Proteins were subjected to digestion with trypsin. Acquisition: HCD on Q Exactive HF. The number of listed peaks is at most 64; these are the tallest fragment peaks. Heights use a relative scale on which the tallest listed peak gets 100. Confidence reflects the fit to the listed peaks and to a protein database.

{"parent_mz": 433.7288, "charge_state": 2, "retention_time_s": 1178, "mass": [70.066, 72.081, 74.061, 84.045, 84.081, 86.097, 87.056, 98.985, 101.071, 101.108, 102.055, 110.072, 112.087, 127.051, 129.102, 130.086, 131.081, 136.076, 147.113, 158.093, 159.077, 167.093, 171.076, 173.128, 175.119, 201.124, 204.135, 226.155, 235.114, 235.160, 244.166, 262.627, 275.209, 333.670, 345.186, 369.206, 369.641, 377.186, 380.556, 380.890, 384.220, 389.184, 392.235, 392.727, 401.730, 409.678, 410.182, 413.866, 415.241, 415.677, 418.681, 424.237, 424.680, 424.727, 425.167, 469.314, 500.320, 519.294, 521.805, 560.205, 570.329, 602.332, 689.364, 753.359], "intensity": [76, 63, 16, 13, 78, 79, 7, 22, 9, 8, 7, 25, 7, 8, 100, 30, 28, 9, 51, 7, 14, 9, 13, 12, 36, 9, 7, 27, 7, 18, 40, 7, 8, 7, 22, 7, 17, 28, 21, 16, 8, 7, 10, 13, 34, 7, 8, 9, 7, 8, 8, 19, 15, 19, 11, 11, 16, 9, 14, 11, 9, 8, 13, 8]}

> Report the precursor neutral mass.
The calculation (m/z − 1.00728) × 2 returns 865.443 Da.

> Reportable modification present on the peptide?
Yes, report oxidation on M3 and oxidation on M5.

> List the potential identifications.
LSM(+15.99)KM(+15.99)PK [99%]

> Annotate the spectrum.
129.102 = y1-H2O+, 86.097 = imm L/I, 84.081 = imm K-NH3, 70.066 = imm P, 147.113 = y1+, 244.166 = y2+, 401.730 = prec-CH4SO++, 130.086 = y1-NH3+, 377.186 = y6++, 226.155 = y2-H2O+, 345.186 = y6-CH4SO++, 424.727 = prec-H2O++, 689.364 = y6-CH4SO+, 173.128 = a2+, 519.294 = y4+, 201.124 = b2+, 101.108 = imm K, 602.332 = y5-CH4SO+, 753.359 = y6+, 333.670 = y5++

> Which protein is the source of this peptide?
Ribosome production factor 2 homolog (RPF2, Q9H7B2), residues 238 to 244.

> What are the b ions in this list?
b2.